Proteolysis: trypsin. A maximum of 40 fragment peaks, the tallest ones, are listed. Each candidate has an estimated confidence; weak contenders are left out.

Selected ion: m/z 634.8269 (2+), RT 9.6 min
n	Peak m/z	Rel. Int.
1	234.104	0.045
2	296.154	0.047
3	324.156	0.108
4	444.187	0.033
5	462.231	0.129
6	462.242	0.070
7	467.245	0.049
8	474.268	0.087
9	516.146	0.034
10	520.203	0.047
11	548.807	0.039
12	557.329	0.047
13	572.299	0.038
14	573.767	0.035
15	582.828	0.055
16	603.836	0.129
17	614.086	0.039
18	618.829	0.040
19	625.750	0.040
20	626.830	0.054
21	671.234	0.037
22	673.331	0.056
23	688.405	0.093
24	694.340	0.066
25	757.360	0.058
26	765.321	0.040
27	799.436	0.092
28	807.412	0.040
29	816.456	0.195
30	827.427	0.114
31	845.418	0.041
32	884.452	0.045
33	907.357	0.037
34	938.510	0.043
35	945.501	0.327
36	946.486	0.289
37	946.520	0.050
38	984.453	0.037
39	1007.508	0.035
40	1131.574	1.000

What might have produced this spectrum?
HWEQLLEASR
Reliability: 0.99
Alternatives: none

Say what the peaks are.
1131.574,y9
945.501,y8
816.456,y7
462.231,y4
688.405,y6
799.436,y7-NH3
694.340,b5
296.154,a2
807.412,b6
1007.508,b8
444.187,internal-WEQ

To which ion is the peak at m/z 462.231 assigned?
At m/z 462.231: y4, corresponding to the last 4 residues (EASR), charge 1+.

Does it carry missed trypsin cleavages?
No missed cleavages.

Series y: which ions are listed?
y4, y6, y7, y8 and y9.